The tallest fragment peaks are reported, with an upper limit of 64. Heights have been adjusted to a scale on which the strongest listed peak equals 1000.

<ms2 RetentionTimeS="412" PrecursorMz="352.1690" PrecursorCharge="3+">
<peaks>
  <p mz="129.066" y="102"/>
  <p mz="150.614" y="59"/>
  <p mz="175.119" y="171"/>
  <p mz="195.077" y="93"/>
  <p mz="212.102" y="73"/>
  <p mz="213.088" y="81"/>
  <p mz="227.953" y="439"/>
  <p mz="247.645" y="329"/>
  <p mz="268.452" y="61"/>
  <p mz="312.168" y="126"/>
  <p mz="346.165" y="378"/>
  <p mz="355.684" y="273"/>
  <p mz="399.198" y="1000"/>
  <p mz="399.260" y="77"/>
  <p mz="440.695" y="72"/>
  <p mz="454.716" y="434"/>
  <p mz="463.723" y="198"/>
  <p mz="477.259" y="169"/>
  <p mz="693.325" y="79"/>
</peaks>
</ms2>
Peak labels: 399.198 = y6^2+ | 454.716 = y7-H2O^2+ | 346.165 = p-H2O^3+ | 247.645 = y3^2+ | 355.684 = y5^2+ | 463.723 = y7^2+ | 175.119 = y1 | 477.259 = y3-NH3 | 312.168 = y4^2+ | 440.695 = b7^2+
Candidates, best first:
#1 QESSEYRR, probability 99%
Elemental formula: C42H67N15O17; Theoretical neutral mass: 1053.4839 Da; Precursor error: +1.2 ppm; Share of listed intensity explained: 75%; Bonds covered: 6 of 7; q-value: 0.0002; Organism: Heterocephalus glaber

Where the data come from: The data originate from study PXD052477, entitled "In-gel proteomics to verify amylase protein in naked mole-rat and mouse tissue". Organisms in this study: Mus musculus and Heterocephalus glaber. Tissue homogenized in RIPA, SDS-PAGE, gel bands (22-65 kDa) excised, reduced, alkylated, trypsin digested, StageTip cleanup; nanoLC C18 on Orbitrap Exploris 480 with FAIMS (-40/-60 V), DDA top 12. Experimental condition: extract: in-gel tryptic digest. Digest: trypsin. MS instrument: Orbitrap Exploris 480 | fragmentation: HCD.